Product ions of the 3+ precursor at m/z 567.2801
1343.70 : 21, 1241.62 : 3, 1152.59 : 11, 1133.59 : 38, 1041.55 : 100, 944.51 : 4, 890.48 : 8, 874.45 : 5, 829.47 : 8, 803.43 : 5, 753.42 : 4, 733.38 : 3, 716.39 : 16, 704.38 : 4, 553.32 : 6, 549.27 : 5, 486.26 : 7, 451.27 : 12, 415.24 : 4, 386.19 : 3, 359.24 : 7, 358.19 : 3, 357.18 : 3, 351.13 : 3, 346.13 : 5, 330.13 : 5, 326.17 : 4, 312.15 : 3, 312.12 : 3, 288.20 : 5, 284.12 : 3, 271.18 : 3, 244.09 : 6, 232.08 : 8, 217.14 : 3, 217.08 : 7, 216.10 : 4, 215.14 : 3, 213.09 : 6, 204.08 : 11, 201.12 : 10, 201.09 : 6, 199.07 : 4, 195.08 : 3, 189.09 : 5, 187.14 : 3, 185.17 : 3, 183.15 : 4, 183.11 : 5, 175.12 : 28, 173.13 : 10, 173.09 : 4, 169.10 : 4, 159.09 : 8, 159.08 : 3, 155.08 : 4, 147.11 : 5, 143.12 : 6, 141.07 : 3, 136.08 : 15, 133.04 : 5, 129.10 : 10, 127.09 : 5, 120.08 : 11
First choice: LSEEAEPDIYH[Carbamidomethyl]AIR
Match confidence: high
Explained intensity: 55%; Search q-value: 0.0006; Protein: Phosphoenolpyruvate carboxykinase (ATP) (pckA, A0A7H8UF46); Protein positions: 291-304; Neutral mass: 1698.818 Da; Stretches of unproven order: L1-S2, A5-E6
Fragment matches: 136.08 immonium Y, 173.09 int. EA-CO, 173.13 a2, 175.12 y1, 183.11 b2-H2O, 189.09 int. SE-CO, 199.07 int. SE-H2O, 201.09 int. EA, 201.12 b2, 213.09 int. PD, 217.08 int. SE, 271.18 y2-NH3, 288.20 y2, 312.12 int. EEA-H2O, 312.15 b3-H2O, 326.17 int. PDI, 330.13 int. EEA, 346.13 int. SEE, 359.24 y3, 415.24 y6^2, 553.32 y4, 716.39 y5, 829.47 y6, 944.51 y7, 1041.55 y8, 1152.59 y9-H2O, 1241.62 y10

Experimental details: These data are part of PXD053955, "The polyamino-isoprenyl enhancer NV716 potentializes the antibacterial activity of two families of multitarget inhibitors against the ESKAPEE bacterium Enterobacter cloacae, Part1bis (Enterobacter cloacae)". Organism: Enterobacter cloacae. Recorded for this sample: strain: ATCC 23355; material: cell lysate; extract: streptavidin enrichment of click-labelled proteins. Enzyme used for proteolysis: trypsin. The data come from Q Exactive Plus. Fragments with a clear isotope pattern were recalculated as singly charged ions.